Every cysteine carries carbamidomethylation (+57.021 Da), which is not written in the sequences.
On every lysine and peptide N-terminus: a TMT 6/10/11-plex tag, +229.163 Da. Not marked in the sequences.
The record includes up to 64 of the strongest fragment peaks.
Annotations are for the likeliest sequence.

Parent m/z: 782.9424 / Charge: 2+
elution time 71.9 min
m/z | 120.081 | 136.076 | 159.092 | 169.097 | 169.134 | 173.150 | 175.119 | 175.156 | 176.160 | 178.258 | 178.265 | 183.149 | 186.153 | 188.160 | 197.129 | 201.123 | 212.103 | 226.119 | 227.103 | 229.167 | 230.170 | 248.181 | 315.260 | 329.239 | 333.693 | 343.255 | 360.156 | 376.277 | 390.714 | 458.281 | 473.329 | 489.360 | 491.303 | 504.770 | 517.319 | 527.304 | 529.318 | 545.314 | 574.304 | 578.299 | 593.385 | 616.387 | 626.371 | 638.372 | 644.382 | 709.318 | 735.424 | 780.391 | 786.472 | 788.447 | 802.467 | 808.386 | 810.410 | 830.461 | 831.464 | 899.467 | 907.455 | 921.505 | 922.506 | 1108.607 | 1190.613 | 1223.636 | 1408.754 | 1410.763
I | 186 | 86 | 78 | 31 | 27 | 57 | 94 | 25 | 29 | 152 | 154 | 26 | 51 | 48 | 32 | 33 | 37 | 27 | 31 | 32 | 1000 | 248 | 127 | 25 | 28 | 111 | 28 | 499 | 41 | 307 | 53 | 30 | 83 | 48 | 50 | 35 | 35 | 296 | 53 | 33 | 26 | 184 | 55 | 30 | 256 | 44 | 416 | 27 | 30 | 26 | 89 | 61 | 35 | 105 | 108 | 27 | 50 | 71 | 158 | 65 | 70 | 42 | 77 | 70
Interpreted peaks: 230.170 is whole tag | 376.277 is y1 | 735.424 is y4 | 458.281 is b2 | 545.314 is b3 | 644.382 is b4 | 120.081 is imm. F | 616.387 is a4 | 315.260 is a1 | 343.255 is b1 | 831.464 is b5 M+1 | 830.461 is b5 | 802.467 is a5 | 491.303 is y2 | 159.092 is imm. W | 921.505 is y5 | 626.371 is b4-H2O | 517.319 is a3 | 527.304 is b3-H2O | 638.372 is y3 | 360.156 is internal-PFD
Ranked matches: {"IDSVWPFDK": "99%"}
Mods: only the fixed ones
Calculated mass: 1563.8703 Da
Bonds covered: 8 of 8

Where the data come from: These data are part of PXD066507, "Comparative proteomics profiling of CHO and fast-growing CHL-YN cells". Origin (species): Cricetulus griseus. Sample conditions: tmt channels: CHO-K1-IgG cells, CHL-YN-IgG cells, lung tissue (triplicates); fraction: 12. Digestion was done with trypsin. Instrument = Orbitrap Fusion Lumos; fragmentation = HCD.